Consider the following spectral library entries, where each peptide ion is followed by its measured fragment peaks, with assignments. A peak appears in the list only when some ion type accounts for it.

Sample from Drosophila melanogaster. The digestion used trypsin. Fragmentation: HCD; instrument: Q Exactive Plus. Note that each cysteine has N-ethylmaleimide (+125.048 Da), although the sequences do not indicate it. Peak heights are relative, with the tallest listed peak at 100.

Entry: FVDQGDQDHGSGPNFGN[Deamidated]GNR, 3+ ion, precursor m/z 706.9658
peak 175.119 6 [y1]
peak 219.149 74 [a2]
peak 247.144 19 [b2]
peak 346.184 20 [y3]
peak 438.703 6 [y8++]
peak 518.231 13 [y5]
peak 729.310 10 [y14++]
peak 786.829 6 [y15++]
peak 806.329 5 [y16-H2O++]
peak 815.334 36 [y16++]
peak 870.357 6 [y17-H2O++]
peak 870.852 13 [y17-NH3++]
peak 871.355 16 [y17-NH3++ isotope]
peak 927.873 10 [y18-H2O++]
peak 936.877 100 [y18++]
peak 986.416 8 [y19++]
peak 1077.471 12 [y11]
Conf.: 98%

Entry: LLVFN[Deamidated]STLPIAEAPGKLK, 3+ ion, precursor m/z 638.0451
peak 147.113 9 [y1]
peak 199.181 77 [a2]
peak 227.176 90 [b2]
peak 326.244 14 [b3]
peak 512.314 26 [y10++]
peak 542.367 32 [y5]
peak 613.403 15 [y6]
peak 720.409 18 [y14++]
peak 742.446 12 [y7]
peak 793.943 29 [y15++]
peak 813.483 24 [y8]
peak 843.477 12 [y16++]
peak 1023.620 100 [y10]
Conf.: 95%